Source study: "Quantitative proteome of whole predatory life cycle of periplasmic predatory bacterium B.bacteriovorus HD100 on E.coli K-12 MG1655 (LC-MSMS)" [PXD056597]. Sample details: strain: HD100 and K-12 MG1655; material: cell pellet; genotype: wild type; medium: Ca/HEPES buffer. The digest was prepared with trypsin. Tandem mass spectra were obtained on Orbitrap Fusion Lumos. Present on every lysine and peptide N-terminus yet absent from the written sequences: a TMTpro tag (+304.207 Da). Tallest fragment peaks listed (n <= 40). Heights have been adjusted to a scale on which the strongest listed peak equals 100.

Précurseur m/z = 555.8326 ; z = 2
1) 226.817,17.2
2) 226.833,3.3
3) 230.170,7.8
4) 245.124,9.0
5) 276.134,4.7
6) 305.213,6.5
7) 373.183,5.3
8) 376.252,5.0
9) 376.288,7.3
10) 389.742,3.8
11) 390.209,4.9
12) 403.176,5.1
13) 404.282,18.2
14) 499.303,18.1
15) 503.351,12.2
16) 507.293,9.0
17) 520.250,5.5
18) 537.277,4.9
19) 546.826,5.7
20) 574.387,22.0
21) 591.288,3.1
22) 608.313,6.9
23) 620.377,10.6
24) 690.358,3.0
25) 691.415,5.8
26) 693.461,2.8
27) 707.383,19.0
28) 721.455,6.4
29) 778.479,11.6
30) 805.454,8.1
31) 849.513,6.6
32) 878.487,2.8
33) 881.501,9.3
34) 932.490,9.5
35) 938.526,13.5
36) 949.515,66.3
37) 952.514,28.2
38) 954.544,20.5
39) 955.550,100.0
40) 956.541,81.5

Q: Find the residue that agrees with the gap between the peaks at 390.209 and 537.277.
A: The residue matching the gap of 147.068 is phenylalanine (F), residue mass 147.068.

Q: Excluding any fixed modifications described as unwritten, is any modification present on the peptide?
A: No, none.

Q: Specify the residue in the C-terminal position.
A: Arginine (R).

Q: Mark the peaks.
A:
m/z 245.124: y2-NH3
m/z 276.134: internal AFG
m/z 305.213: intact tag
m/z 373.183: y4-NH3
m/z 376.288: a1
m/z 390.209: y4
m/z 404.282: b1
m/z 503.351: b2
m/z 520.250: y5-NH3
m/z 537.277: y5
m/z 546.826: p-H2O++
m/z 574.387: b3
m/z 591.288: y6-NH3
m/z 608.313: y6
m/z 690.358: y7-NH3
m/z 693.461: a4
m/z 707.383: y7
m/z 721.455: b4
m/z 778.479: b5
m/z 849.513: b6

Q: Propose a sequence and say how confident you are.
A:
1. VVAFGASR (99%)

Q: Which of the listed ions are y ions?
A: y4, y5, y6 and y7.

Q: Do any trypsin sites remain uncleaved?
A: No site was missed.

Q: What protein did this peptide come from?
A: PilC bacterial type II secretion system protein (pilC, Q6MMW2), residues 42 to 49.

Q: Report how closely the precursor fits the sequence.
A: That is an error of -1.0 ppm, since the calculated m/z is 555.8332.